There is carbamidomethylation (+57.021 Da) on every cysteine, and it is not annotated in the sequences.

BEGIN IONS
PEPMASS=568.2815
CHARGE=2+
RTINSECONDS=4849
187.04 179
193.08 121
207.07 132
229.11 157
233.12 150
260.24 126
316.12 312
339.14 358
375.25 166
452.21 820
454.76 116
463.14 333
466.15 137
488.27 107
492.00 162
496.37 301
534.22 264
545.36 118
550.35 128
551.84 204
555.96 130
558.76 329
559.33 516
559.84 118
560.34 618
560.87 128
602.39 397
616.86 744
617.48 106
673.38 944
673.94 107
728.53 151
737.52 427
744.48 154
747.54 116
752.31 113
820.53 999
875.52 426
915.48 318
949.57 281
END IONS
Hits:
- DAEFANLDIK 0.99
PTMs: none | Chemical formula: C50H78N12O18 | Precursor mass error: -6.4 ppm | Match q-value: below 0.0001 | Protein match: Prohibitin (AB1Y20_009692, A0AB34K4X3) | Location: 41-50 | Precursor neutral mass: 1134.548 Da | Stretches of unproven order: D1-A2, I9-K10
Interpreted peaks:
187.04	b2
260.24	y2
316.12	b3
375.25	y3
463.14	b4
488.27	y4
534.22	b5
559.33	parent-H2O²⁺
602.39	y5
673.38	y6
820.53	y7
949.57	y8

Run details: The sample comes from Prymnesium parvum. Recorded for this sample: strain: 12B1; material: lyophilized cell pellet; extract: tryptic peptides (urea/SDS lysate). Peptides were produced with trypsin as the protease. For these measurements the instrument was Orbitrap Fusion and fragmentation was done by CID. Expect fragment mass errors of up to 0.5 m/z.